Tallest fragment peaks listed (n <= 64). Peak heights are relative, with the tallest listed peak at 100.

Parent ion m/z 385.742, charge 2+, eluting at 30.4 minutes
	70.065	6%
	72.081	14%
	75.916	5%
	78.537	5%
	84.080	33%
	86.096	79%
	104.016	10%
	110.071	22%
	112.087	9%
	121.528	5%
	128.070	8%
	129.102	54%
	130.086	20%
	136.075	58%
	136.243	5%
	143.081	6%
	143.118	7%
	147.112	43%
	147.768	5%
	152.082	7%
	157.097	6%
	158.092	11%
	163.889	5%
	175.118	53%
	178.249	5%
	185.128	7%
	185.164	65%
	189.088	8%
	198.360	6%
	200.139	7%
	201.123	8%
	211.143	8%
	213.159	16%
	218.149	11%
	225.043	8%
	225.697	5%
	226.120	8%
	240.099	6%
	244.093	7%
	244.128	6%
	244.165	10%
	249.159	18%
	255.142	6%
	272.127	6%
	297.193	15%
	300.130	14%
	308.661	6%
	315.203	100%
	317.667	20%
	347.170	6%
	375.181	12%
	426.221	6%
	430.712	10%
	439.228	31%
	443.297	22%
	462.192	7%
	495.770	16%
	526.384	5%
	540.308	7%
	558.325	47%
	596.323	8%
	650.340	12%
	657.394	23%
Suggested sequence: LVDKPAK (99%)
Elemental formula: C35H63N9O10
Share of listed intensity explained: 54%
Precursor neutral mass: 769.469 Da
Residues whose order the peaks leave open: none
Interpreted peaks:
ion	m/z
y(3)	315.203
imm(L/I)	86.096
a(2)	185.164
y(1)-18	129.102
y(5)	558.325
y(1)	147.112
imm(K-17)	84.080
y(6)	657.394
y(4)	443.297
y(1)-17	130.086
b(2)	213.159
y(3)-18	297.193
imm(V)	72.081
y(2)	218.149
y(2)-17	201.123
y(2)-18	200.139
y(5)-18	540.308
internal-DK	244.128
imm(P)	70.065

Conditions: Sample conditions: organism: Saccharomyces cerevisiae. Digestion protease: trypsin. Fragmentation: HCD.